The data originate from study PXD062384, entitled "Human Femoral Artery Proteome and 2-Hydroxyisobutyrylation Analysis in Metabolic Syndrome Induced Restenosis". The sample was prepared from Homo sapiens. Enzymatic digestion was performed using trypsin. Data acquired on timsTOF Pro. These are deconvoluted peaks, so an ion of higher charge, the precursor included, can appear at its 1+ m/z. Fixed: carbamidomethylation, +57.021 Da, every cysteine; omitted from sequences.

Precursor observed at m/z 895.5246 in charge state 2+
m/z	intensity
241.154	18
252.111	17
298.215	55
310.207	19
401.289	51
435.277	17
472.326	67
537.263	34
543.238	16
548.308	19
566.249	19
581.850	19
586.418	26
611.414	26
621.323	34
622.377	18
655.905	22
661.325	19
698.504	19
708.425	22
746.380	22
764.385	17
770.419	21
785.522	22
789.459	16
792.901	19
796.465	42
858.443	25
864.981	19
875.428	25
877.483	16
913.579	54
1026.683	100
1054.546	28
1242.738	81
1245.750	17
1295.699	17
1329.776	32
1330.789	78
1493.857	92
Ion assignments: 401.29 (y3 +IIR), 472.33 (y4 +A), 698.50 (y6 +II), 785.52 (y7 +S), 913.58 (y8 +Q), 1026.68 (y9 +I), 1242.74 (y11 +N(deam)T), 1329.78 (y12 +S), 796.47 (y14++ +VY), 298.22 (b3 +VVV), 548.31 (b5 +YS), 764.39 (b7 +N(deam)T), 877.48 (b8 +I), 746.38 (b7-H2O)
Assignment: VVVYSN(deam)TIQSIIAIIR, very likely
Modifications: deamidation on N6 | Elemental formula: C82H140N20O24 | Calculated mass: 1789.0349 Da | Precursor error: -0.2 ppm | Matched intensity: 47% | Bonds covered: 10 of 15 | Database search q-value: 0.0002 | Protein match: Guanine nucleotide-binding protein G(i) subunit alpha-3 (GNAI3, P08754) | Position in protein: 71-86 | Observed mass: 1789.035 Da